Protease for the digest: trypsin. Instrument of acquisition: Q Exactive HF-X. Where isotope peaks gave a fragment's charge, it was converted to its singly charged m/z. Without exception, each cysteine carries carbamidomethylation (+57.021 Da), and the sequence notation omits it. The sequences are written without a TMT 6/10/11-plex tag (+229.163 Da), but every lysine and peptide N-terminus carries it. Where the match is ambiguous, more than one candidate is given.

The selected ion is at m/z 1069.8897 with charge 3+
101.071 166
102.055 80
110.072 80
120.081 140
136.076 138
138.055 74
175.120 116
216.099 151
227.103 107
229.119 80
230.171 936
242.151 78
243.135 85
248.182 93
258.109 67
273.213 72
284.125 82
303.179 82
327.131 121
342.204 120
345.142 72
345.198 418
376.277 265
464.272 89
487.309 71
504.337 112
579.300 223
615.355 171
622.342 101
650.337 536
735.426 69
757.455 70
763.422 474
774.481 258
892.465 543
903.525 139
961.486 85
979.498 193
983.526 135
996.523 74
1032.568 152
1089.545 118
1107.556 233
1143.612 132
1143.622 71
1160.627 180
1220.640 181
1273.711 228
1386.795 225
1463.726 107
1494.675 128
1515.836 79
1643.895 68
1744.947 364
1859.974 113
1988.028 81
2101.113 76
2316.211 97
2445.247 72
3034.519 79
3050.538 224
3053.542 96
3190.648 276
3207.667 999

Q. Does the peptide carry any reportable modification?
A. The answer is no.

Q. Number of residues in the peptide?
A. The peptide is 23 residues long.

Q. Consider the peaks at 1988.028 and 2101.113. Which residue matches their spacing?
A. The spacing of 113.085 matches leucine or isoleucine (L/I), whose residue mass is 113.084.

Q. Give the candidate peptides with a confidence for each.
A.
1) DFSALESQLQDTQELLQEENRQK, firm, 99%

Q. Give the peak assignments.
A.
3207.667: prec
230.171: whole tag
892.465: b6
650.337: b4
763.422: b5
345.198: b1
1744.947: y12
376.277: y1
774.481: y4
1107.556: b8
1273.711: y8
1386.795: y9
579.300: b3
979.498: b7
1220.640: b9
1160.627: y7
101.071: immonium Q
1032.568: y6
216.099: int SQ
120.081: immonium F
903.525: y5
327.131: int ESQ-H2O
1089.545: b8-H2O
1859.974: y13
504.337: y2
1463.726: b11
622.342: a4
2316.211: y17
464.272: a2
961.486: b7-H2O
243.135: int LE
1988.028: y14
102.055: immonium E
1515.836: y10
242.151: int QL
2101.113: y15
345.142: int ESQ
2445.247: y18
487.309: y2-NH3
757.455: y4-NH3
735.426: a5
1643.895: y11
258.109: int QE

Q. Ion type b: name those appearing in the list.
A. b1, b3, b4, b5, b6, b7, b8, b9 and b11.

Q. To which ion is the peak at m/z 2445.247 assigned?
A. m/z 2445.247 represents y18, namely the last 18 residues (ESQLQDTQELLQEENRQK), charge 1+.